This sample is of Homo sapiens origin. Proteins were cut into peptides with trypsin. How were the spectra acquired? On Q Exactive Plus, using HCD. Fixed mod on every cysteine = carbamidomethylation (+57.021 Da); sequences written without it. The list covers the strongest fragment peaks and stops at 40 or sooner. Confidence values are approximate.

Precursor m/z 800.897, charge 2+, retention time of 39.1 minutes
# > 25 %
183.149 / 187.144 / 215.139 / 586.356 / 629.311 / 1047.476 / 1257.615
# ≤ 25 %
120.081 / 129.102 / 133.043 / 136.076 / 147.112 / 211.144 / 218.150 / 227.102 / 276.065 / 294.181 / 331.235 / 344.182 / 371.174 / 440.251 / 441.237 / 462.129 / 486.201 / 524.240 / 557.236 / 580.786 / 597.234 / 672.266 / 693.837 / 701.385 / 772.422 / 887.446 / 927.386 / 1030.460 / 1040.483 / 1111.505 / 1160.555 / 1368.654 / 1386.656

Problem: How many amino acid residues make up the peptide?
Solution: Number of residues: 15.

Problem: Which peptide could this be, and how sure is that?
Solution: TLEPICDADPSALAK, probability 99%

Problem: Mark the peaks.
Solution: 629.311 (y12++), 187.144 (a2), 586.356 (y6), 1047.476 (y10), 1257.615 (y12), 215.139 (b2), 183.149 (int PI-CO), 887.446 (y9), 672.266 (int PICDAD), 772.422 (y8), 211.144 (int PI), 344.182 (b3), 218.150 (y2), 1160.555 (y11), 701.385 (y7), 524.240 (y10++), 1386.656 (y13), 371.174 (int PIC), 693.837 (y13++), 1030.460 (y10-NH3), 147.112 (y1), 486.201 (int PICD), 129.102 (y1-H2O), 331.235 (y3), 580.786 (y11++), 1368.654 (y13-H2O), 441.237 (b4), 133.043 (immonium C(cam)), 462.129 (int CDAD), 276.065 (int CD), 557.236 (int PICDA), 227.102 (int EP), 440.251 (int PSALA)